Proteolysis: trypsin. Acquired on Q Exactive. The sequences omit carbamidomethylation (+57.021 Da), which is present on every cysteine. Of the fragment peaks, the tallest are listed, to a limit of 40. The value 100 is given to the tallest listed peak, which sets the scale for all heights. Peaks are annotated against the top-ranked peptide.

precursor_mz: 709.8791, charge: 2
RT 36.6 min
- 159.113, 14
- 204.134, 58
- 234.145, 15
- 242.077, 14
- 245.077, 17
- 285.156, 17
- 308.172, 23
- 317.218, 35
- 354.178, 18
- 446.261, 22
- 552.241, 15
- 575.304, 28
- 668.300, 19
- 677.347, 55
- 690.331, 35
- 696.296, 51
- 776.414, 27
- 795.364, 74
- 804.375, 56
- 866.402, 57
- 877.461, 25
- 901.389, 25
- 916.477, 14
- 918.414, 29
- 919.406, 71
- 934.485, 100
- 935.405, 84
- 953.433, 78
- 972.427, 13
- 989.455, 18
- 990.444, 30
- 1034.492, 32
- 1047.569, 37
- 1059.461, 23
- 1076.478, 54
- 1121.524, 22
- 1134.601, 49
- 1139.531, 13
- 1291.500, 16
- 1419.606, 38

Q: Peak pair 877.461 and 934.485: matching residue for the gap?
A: The distance between the peaks is 57.024, which fits the residue mass of glycine (G), 57.021.

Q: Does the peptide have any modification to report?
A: No, nothing to report.

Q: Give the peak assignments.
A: y2 +SK = 234.145 | y7 = 677.347 | y8 +V = 776.414 | y9 +T = 877.461 | y10 +G = 934.485 | y11 +I = 1047.569 | y12 +S = 1134.601 | b3 +VGQ = 285.156 | y10-H2O = 916.477 | b4-H2O = 354.178

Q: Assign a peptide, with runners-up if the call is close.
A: VGQSIGTVGSDAISK - 0.99

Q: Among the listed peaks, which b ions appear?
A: b3.

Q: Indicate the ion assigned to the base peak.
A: Ion y10 is the peak at m/z 934.485: the last 10 residues (GTVGSDAISK), charge 1+.

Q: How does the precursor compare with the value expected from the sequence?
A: Error +1.7 ppm vs. calculated m/z 709.8779.